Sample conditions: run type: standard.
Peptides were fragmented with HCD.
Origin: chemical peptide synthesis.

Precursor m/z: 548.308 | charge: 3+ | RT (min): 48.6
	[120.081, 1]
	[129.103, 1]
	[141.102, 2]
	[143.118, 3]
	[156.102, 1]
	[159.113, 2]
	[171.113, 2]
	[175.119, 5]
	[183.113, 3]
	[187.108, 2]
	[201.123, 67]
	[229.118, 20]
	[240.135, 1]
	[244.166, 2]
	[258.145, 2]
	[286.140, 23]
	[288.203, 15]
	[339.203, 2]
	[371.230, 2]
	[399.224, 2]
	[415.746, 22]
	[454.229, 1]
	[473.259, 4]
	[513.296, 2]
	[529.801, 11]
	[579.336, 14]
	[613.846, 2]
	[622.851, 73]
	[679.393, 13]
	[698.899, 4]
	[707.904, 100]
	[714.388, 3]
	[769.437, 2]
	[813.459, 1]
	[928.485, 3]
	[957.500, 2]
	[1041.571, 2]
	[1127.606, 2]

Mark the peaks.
[(175.119, "y1 +R"), (288.203, "y2 +L"), (415.746, "y7 2+"), (473.259, "y8 2+ +D"), (529.801, "y9 2+ +L"), (579.336, "y10 2+ +V"), (622.851, "y11 2+ +S"), (679.393, "y12 2+ +L"), (707.904, "y13 2+ +G"), (229.118, "b2 +DL"), (286.140, "b3 +G"), (399.224, "b4 +L"), (613.846, "b12 2+"), (714.388, "y6-NH3"), (813.459, "y7-NH3"), (928.485, "y8-NH3"), (1041.571, "y9-NH3"), (698.899, "y13-H2O 2+"), (201.123, "a2"), (258.145, "a3"), (371.230, "a4"), (143.118, "internal-LG-CO"), (159.113, "internal-SV-CO"), (171.113, "internal-LG"), (187.108, "internal-SV")]

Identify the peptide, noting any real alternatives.
DLGLSVLDVSARELR (prob. 99%)

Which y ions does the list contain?
y1, y2, y7, y8, y9, y10, y11, y12 and y13.